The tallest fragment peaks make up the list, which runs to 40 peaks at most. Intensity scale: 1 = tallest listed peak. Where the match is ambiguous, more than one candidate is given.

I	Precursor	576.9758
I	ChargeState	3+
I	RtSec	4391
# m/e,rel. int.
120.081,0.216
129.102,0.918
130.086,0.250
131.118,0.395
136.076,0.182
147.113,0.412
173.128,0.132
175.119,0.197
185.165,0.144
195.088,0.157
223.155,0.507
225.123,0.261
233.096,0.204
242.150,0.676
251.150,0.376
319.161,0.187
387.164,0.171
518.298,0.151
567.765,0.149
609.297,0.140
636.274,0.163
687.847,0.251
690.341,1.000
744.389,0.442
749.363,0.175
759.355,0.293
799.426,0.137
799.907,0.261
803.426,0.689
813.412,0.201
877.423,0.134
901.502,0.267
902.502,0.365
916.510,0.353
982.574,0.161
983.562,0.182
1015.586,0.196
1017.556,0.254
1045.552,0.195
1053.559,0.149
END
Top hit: IQLSNQELLGDDQKK (99%)
Modifications: none | Monoisotopic mass: 1727.9054 Da | Precursor error: +0.1 ppm | Intensity explained: 52% | Bond coverage: 8 of 14 | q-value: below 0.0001 | Taxon: Homo sapiens | Residues whose order the peaks leave open: I1-Q2, S4-Q6, G10-D11, D12-K14
Fragment assignments:
y1-18: 129.102
y1-17: 130.086
y1: 147.113
b2-17: 225.123
b2: 242.150
y4: 518.298
y12^2+: 687.847
y6: 690.341
y13^2+: 744.389
y14-17^2+: 799.907
y7: 803.426
b7: 813.412
y8: 916.510
y9: 1045.552

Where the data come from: The study covers Homo sapiens and Mus musculus. Protease used: trypsin. MS instrument: Q Exactive.